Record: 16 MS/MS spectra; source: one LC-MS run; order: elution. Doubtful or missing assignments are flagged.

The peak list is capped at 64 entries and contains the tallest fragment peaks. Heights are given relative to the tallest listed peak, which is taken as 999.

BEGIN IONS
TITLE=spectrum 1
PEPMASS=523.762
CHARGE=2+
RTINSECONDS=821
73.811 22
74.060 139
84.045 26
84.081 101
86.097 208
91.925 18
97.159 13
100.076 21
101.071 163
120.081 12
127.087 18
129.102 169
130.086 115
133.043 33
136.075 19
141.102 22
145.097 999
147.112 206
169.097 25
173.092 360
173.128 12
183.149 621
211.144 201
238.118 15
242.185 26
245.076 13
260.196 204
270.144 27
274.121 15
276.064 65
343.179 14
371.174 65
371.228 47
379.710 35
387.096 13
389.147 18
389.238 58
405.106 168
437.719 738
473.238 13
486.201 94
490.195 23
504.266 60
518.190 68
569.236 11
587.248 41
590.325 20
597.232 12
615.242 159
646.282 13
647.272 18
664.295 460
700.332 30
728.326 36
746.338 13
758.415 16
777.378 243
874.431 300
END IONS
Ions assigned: -
Ranking: no reliable match

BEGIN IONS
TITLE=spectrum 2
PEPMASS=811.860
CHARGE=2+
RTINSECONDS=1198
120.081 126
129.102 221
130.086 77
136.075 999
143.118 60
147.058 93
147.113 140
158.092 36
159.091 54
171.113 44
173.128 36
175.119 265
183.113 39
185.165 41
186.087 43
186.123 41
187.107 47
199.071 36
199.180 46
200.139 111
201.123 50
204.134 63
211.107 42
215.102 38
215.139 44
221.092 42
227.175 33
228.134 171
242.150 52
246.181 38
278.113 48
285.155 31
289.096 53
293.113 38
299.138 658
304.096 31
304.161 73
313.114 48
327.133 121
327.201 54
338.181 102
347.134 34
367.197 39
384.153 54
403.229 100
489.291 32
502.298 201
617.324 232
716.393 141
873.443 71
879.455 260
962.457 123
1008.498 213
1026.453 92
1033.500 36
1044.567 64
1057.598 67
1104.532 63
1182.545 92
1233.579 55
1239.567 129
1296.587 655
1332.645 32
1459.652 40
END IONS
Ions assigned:
136.075: immonium Y
158.092: y1-NH3
175.119: y1
187.107: int VD-CO
215.102: int VD
221.092: int YG
278.113: int YGG
289.096: int GGC(pam)
293.113: int EY
299.138: a2
304.096: int C(pam)E
304.161: y2
327.133: b2
384.153: b3
403.229: y3
502.298: y4
617.324: y5
716.393: y6
879.455: y7
1008.498: y8
1182.545: y9
1239.567: y10
1296.587: y11
1459.652: y12
Ranking:
1) YYGGC(pam)EYVDVVER | high

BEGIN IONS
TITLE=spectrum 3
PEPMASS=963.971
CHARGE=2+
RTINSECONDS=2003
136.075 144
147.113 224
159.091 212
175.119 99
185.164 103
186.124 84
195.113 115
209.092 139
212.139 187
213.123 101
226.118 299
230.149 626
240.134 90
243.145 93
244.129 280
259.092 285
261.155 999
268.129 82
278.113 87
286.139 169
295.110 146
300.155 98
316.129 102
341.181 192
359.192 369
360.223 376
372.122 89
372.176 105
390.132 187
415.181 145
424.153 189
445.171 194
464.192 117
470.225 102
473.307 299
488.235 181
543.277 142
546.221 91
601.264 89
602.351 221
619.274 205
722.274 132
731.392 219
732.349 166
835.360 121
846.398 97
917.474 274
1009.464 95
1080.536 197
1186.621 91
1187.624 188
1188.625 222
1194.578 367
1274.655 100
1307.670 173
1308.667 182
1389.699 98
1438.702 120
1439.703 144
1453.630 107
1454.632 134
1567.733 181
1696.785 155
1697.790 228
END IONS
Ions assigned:
136.075: immonium Y
147.113: y1
159.091: immonium W
212.139: b2-H2O
213.123: b2-NH3
230.149: b2
243.145: y2-H2O
244.129: y2-NH3
259.092: int EE
261.155: y2
278.113: int NY
316.129: int WE
341.181: b3-H2O
359.192: b3
360.223: y3
372.122: int EEM-H2O
372.176: int EEL
390.132: int EEM
445.171: int WEE
464.192: int NYW
470.225: b4-H2O
473.307: y4
488.235: b4
601.264: b5-H2O
602.351: y5
619.274: b5
731.392: y6
846.398: b7
917.474: y7
1009.464: b8
1080.536: y8
1194.578: y9
1307.670: y10
1308.667: y10 isotope
1438.702: y11
1439.703: y11 isotope
1453.630: b11
1454.632: b11 isotope
1567.733: y12
1696.785: y13
1697.790: y13 isotope
Ranking:
1) TKEEMINYWEELVNK at M+1 | very high

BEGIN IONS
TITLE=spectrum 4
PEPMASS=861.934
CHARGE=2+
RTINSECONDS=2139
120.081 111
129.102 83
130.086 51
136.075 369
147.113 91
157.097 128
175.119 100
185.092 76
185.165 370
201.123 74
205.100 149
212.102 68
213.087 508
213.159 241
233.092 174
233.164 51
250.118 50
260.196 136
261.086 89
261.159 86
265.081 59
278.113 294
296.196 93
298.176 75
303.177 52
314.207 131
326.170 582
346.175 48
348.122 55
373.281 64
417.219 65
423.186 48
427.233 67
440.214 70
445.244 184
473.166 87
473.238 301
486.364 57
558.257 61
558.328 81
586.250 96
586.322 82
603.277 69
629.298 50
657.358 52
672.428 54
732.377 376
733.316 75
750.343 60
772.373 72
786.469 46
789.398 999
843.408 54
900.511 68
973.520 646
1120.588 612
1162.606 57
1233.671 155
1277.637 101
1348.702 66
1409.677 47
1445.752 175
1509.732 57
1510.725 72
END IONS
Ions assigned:
120.081: immonium F
129.102: y1-H2O
130.086: y1-NH3
147.113: y1
185.165: a2
213.159: b2
260.196: y2
296.196: b3-H2O
314.207: b3
348.122: int TMD
373.281: y3
427.233: b4-H2O
445.244: b4
486.364: y4
672.428: y6
786.469: y7
900.511: y8
1162.606: y10
1277.637: y11
1509.732: y13
1510.725: y13 isotope
Ranking:
1) LVTMDDFNNGELIIK at M+1 | moderate

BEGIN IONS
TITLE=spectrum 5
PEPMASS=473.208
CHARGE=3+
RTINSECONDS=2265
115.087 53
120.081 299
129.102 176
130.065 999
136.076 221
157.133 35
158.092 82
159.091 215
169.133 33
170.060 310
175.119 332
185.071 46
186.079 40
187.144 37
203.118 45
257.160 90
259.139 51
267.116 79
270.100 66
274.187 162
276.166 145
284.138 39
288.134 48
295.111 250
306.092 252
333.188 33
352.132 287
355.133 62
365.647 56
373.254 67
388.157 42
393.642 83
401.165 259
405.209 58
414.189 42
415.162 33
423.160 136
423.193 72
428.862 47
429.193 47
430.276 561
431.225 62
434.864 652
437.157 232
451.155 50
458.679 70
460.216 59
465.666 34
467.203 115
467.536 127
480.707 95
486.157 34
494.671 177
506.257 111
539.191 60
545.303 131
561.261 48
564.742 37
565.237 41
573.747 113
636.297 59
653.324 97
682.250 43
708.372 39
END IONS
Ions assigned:
136.076: immonium Y
158.092: y1-NH3
159.091: immonium W
175.119: y1
257.160: y2-NH3
274.187: y2
373.254: y3
430.276: y4
434.864: y11+++
467.203: prec-H2O+++
467.536: prec-H2O+++ isotope
480.707: y8++
545.303: y5
564.742: y9-H2O++
565.237: y9-NH3++
573.747: y9++
708.372: y6
Ranking:
1) DGVWDVYDGVVR, carrying a calcium ion in place of two protons (+37.947 Da) at an undetermined site | high

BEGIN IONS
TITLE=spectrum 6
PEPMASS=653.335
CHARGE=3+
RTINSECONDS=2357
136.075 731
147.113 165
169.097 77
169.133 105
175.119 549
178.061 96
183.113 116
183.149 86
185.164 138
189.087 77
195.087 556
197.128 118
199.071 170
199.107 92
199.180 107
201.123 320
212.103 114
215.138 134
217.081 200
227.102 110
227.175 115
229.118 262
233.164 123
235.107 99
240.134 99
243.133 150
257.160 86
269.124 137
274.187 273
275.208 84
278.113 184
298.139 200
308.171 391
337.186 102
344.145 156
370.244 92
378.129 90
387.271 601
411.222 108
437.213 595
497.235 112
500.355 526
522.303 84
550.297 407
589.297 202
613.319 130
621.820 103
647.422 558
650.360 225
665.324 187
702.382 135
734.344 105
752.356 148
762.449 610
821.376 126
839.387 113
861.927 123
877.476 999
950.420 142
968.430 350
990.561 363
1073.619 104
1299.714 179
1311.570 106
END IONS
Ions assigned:
175.119: y1
189.087: int SE-CO
195.087: b2
199.071: int SE-H2O
199.180: int IL-CO
201.123: int IN(deam)-CO
215.138: int IE-CO
217.081: int SE
227.175: int IL
229.118: int IN(deam)
243.133: int IE
257.160: y2-NH3
274.187: y2
308.171: b3
344.145: int LDD
370.244: y3-NH3
378.129: int DDF
387.271: y3
437.213: b4
500.355: y4
522.303: a5
550.297: b5
647.422: y5
665.324: b6
734.344: b7-H2O
752.356: b7
762.449: y6
821.376: b8-H2O
839.387: b8
877.476: y7
950.420: b9-H2O
968.430: b9
990.561: y8
1311.570: b12
Ranking:
1) GHIEIN(deam)SSELDDFILVR | very high

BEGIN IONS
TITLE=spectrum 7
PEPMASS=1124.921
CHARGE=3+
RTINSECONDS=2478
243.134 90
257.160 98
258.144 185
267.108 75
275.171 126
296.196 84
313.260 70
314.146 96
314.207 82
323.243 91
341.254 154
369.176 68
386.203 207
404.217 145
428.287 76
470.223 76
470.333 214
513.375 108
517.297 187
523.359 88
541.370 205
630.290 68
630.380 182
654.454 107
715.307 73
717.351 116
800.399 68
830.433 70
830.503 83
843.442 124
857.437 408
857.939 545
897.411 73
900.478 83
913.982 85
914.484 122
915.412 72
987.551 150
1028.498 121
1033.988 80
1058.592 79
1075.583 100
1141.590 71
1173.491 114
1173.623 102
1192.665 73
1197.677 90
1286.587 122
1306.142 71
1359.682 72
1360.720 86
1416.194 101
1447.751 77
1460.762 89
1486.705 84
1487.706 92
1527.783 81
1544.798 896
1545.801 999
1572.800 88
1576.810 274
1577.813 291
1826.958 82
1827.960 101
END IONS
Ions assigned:
243.134: int LE
257.160: y2-H2O
258.144: y2-NH3
267.108: int EH
275.171: y2
296.196: int LSI-H2O
313.260: a3
314.207: int LSI
323.243: b3-H2O
341.254: b3
386.203: y3-H2O
404.217: y3
428.287: b4
470.223: int PSGID
513.375: a5
517.297: y4
523.359: b5-H2O
541.370: b5
630.380: y5
654.454: b6
830.503: y7
857.437: b15++
857.939: b15++ isotope
913.982: b16++
914.484: b16++ isotope
1075.583: y9
1197.677: b11
1306.142: b24-NH3++
1360.720: y12
1527.783: y14-NH3
1544.798: y14
1545.801: y14 isotope
1576.810: b14
1577.813: b14 isotope
1826.958: b16
1827.960: b16 isotope
Ranking:
1) KVLSILEDEGLSYEHIPSGIDNMSIIIEQK at M+2 | very high

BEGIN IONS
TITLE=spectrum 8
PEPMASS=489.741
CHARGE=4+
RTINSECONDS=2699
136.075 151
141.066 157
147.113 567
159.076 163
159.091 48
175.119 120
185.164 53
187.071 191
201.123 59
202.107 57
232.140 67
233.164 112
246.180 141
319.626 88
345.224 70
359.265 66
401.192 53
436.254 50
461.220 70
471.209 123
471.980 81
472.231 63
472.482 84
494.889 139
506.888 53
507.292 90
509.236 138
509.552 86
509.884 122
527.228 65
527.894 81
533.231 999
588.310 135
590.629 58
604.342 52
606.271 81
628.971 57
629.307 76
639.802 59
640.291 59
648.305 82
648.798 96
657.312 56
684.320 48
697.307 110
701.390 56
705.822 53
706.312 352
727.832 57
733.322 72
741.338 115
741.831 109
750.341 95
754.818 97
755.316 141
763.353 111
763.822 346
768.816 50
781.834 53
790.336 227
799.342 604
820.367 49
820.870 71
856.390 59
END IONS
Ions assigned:
147.113: y1
159.076: a2
187.071: b2
246.180: y2
359.265: y3
471.980: y16++++
472.231: y16++++ isotope
472.482: y16++++ 2nd isotope
590.629: y15+++
628.971: y16+++
629.307: y10++
684.320: b12++
733.322: b13-NH3++
741.831: b13++
790.336: b14-H2O++
799.342: b14++
Ranking:
1) ADAELQAVIDRFDDIVK plus a calcium ion in place of two protons (+37.947 Da), site not determined | high

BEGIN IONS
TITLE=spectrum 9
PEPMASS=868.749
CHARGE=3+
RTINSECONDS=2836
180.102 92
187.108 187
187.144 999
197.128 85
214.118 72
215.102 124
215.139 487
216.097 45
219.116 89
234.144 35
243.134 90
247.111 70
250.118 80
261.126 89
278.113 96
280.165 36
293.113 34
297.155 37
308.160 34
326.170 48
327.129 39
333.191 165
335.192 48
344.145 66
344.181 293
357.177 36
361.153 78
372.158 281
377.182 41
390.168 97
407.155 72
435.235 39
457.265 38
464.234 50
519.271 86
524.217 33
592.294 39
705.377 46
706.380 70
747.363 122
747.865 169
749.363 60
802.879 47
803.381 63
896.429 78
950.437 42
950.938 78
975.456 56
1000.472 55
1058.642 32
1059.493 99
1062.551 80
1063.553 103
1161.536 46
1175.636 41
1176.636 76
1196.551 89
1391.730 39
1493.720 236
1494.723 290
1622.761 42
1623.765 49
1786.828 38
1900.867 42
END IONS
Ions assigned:
187.144: a2
197.128: b2-H2O
214.118: int VN
215.139: b2
219.116: int M(ox)V-CO
243.134: int IE
247.111: int M(ox)V
250.118: int NY-CO
261.126: int IM(ox)
278.113: int NY
293.113: int YE
326.170: b3-H2O
333.191: y2
344.181: b3
361.153: int M(ox)VN
372.158: int EIM(ox)-H2O
377.182: int VNY
390.168: int EIM(ox)
407.155: int NYE
435.235: int PSLH
457.265: b4
519.271: y3
524.217: int M(ox)VNY
747.363: y11++
747.865: y11++ isotope
749.363: y5
802.879: y12-H2O++
803.381: y12-H2O++ isotope
896.429: y6
950.437: y14++
950.938: y14++ isotope
1059.493: y7
1196.551: y8
1493.720: y11
1494.723: y11 isotope
1622.761: y12
1623.765: y12 isotope
Ranking:
1) TIEIM(ox)VNYEPSLHYFTEWWK at M+2 | low
2) TIEIM(ox)VN(deam)YEPSLHYFTEWWK at M+1 | very low
A deamidated peptide is hard to tell from a heavier isotope of the unmodified one.

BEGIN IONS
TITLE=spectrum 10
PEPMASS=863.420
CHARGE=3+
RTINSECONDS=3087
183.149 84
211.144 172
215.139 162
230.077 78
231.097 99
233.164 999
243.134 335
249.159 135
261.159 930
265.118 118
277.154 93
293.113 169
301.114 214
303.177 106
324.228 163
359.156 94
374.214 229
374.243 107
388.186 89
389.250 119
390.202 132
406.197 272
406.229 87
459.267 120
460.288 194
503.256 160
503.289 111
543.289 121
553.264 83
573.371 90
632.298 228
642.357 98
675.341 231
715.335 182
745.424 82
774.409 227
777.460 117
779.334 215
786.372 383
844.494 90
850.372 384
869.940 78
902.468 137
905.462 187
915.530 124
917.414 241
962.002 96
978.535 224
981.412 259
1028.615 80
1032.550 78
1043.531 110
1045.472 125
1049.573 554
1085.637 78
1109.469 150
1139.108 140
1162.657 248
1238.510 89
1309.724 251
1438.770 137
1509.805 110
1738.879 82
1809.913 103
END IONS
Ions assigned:
303.177: y2
359.156: int TEQ
374.214: y3
390.202: int FLE
503.256: y4
632.298: y5
715.335: y6-CH4SO
745.424: b6
779.334: y6
786.372: y7-CH4SO
844.494: b7
850.372: y7
915.530: b8
917.414: y8-CH4SO
981.412: y8
1028.615: b9
1045.472: y9-CH4SO
1085.637: b10
1109.469: y9
1238.510: y10
Ranking:
1) IKNFLEVALGYTEQMAM(ox)EEAQR at M+1 | low

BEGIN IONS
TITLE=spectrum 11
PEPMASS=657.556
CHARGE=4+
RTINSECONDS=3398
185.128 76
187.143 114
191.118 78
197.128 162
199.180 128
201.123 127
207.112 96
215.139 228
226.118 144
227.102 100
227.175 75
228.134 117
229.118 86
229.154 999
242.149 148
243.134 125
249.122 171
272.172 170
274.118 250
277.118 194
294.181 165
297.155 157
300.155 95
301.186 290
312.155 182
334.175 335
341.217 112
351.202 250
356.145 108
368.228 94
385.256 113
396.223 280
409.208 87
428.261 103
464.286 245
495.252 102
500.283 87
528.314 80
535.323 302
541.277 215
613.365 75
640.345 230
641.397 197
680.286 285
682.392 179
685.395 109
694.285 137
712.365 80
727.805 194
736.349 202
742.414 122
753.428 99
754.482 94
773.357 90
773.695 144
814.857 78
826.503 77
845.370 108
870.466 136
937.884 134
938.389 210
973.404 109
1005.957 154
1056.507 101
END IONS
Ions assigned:
242.149: int IAG
274.118: b3-H2O
294.181: y2
334.175: y3-NH3
351.202: y3
464.286: y4
535.323: y5
682.392: y6
694.285: b12++
736.349: y20+++
753.428: y7
814.857: b15++
937.884: b17++
938.389: b17++ isotope
973.404: b18++
1005.957: y18++
1056.507: y10
Ranking:
1) GSFEPVDLFYGHIAGMDAFALGFK with a potassium ion in place of a proton (+37.956 Da); the site is not settled | low

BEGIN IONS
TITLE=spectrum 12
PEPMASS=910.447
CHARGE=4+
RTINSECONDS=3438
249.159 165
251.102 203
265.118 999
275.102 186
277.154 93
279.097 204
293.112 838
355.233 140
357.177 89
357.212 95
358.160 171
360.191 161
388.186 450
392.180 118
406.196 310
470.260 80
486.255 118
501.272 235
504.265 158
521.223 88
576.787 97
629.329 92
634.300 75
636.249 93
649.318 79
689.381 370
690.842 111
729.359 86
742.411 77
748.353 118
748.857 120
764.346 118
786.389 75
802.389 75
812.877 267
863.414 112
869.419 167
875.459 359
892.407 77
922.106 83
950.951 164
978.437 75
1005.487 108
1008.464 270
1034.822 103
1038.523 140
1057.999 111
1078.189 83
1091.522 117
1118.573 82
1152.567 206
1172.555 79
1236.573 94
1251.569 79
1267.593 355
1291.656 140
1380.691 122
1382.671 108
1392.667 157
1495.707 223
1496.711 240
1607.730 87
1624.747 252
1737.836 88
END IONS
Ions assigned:
249.159: int YI-CO
251.102: int DY-CO
265.118: a2
275.102: b2-H2O
277.154: int YI
279.097: int DY
293.112: b2
355.233: int ILQ
357.177: int QLD
357.212: y3-H2O
358.160: int EDL
388.186: b3-H2O
392.180: int LDY
406.196: b3
470.260: int LQLD
486.255: y4-H2O
501.272: b4-H2O
504.265: y4
521.223: int DYIE
576.787: y9++
629.329: b5-H2O
634.300: y10++
689.381: y6
690.842: y11++
742.411: b6-H2O
748.353: y12++
748.857: y12++ isotope
812.877: y13++
1008.464: y16++
1057.999: y17++
1078.189: y26+++
1152.567: y9
1236.573: y20++
1267.593: y10
1392.667: b11-H2O
1495.707: y12
1496.711: y12 isotope
1607.730: y13-NH3
1624.747: y13
Ranking:
1) EYILQLDYKEDLVDYIEDIDNYWGKEEVK at M+1 | very high

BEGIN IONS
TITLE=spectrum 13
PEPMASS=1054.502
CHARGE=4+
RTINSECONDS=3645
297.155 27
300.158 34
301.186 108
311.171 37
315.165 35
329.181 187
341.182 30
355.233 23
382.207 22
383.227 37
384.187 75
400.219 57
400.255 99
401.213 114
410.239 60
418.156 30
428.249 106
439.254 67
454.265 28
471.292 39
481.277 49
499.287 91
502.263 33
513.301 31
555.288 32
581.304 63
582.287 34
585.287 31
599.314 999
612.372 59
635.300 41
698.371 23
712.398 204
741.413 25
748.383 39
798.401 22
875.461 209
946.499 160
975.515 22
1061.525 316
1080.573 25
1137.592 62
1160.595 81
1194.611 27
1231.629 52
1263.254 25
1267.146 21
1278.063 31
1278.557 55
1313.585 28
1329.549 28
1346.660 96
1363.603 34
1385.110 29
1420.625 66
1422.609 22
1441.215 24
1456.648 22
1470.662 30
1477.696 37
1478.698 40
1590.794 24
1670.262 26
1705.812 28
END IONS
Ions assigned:
300.158: y5++
301.186: a4
311.171: b4-H2O
329.181: b4
384.187: y3-NH3
400.219: int SALQ
401.213: y3
439.254: int PILD
502.263: y4
581.304: y5-H2O
582.287: y5-NH3
599.314: y5
712.398: y6
875.461: y7
Ranking:
1) GSALQALEC(cam)DSNDPNHPAYKPILDLMDAVDSYIPTPER at M+2 | very low
2) GSALQALEC(cam)DSNDPN(deam)HPAYKPILDLMDAVDSYIPTPER at M+1 | very low
3) GSALQALEC(cam)DSN(deam)DPNHPAYKPILDLMDAVDSYIPTPER at M+1 | very low
A deamidated peptide is hard to tell from a heavier isotope of the unmodified one.

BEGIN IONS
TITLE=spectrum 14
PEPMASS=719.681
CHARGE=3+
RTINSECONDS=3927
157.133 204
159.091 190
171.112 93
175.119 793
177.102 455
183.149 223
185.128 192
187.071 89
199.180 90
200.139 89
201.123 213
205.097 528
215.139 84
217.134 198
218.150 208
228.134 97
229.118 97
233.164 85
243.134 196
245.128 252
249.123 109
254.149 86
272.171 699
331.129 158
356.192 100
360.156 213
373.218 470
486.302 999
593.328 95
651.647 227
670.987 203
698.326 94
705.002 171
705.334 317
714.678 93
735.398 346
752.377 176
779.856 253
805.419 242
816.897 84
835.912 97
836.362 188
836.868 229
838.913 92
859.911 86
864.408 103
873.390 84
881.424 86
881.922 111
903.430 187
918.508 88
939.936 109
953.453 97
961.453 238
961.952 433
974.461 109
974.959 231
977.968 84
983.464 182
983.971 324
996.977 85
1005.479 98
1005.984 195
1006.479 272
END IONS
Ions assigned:
175.119: y1
177.102: a2
205.097: b2
356.192: y3-NH3
373.218: y3
486.302: y4
651.647: y16+++
805.419: y7
838.913: y14++
903.430: y15++
918.508: y8
996.977: y17-NH3++
1005.479: y17++
1005.984: y17++ isotope
1006.479: y17++ 2nd isotope
Ranking:
1) FGFEETTYLLLFGDLPTR and a potassium ion in place of a proton (+37.956 Da), position not fixed by the fragments | high

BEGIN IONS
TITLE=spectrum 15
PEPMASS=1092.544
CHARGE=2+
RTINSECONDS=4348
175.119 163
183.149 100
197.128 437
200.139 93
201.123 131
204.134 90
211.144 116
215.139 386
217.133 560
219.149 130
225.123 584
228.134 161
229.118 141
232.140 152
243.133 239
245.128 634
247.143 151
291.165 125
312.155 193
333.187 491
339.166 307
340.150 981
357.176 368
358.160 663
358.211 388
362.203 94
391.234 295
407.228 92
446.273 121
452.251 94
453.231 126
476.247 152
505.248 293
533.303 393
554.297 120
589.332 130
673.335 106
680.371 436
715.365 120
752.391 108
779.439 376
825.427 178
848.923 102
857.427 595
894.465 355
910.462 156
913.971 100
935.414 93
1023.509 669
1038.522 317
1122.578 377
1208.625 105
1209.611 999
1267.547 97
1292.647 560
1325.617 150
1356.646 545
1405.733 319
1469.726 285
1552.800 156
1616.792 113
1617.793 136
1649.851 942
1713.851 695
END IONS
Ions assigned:
175.119: y1
183.149: int LP-CO
201.123: int SI
211.144: int LP
215.139: a2
217.133: int PF-CO
219.149: int VF-CO
225.123: b2-H2O
229.118: int ID
232.140: y2
243.133: b2
245.128: int PF
247.143: int VF
333.187: y3
340.150: b3-H2O
358.160: b3
358.211: int LPF
446.273: y4
453.231: b4-H2O
505.248: int PFLM(ox)
533.303: y5
680.371: y6
715.365: b6
779.439: y7
825.427: y15-CH4SO++
857.427: y15++
894.465: y8
913.971: y16++
1023.509: y9
1122.578: y10
1209.611: y11
1292.647: y12-CH4SO
1356.646: y12
1405.733: y13-CH4SO
1469.726: y13
1552.800: y14-CH4SO
1616.792: y14
1617.793: y14 isotope
1649.851: y15-CH4SO
1713.851: y15
Ranking:
1) Q(deam)IDLPFLM(ox)SVEDVFSITGR | very high

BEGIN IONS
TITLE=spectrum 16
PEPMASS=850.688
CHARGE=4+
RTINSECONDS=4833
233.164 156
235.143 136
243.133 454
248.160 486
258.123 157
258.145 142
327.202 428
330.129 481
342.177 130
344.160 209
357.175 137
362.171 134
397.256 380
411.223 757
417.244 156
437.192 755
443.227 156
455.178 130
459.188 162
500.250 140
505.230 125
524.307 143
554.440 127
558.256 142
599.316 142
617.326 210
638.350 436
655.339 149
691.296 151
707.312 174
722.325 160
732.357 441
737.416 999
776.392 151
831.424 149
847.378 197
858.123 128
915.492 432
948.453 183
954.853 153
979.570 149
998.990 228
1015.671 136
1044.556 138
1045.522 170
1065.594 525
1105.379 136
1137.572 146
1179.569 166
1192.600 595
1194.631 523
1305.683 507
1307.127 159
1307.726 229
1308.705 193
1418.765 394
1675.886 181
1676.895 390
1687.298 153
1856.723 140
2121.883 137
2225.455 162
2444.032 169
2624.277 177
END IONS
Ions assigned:
397.256: y3
655.339: y5
915.492: y7
1044.556: y17++
1192.600: y9
1305.683: y10
1418.765: y11
1675.886: y13
1676.895: y13 isotope
Ranking:
1) IGGSGYWVYTGLGAVLEWALLNYFIEEHLK at M+1 | high

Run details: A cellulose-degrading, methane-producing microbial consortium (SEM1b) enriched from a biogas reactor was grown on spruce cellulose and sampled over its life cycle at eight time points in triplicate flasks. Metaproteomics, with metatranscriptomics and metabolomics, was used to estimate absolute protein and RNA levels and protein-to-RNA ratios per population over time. Proteins were proteolysed with trypsin. The fragmentation method was HCD, and the measurements were made on Q Exactive.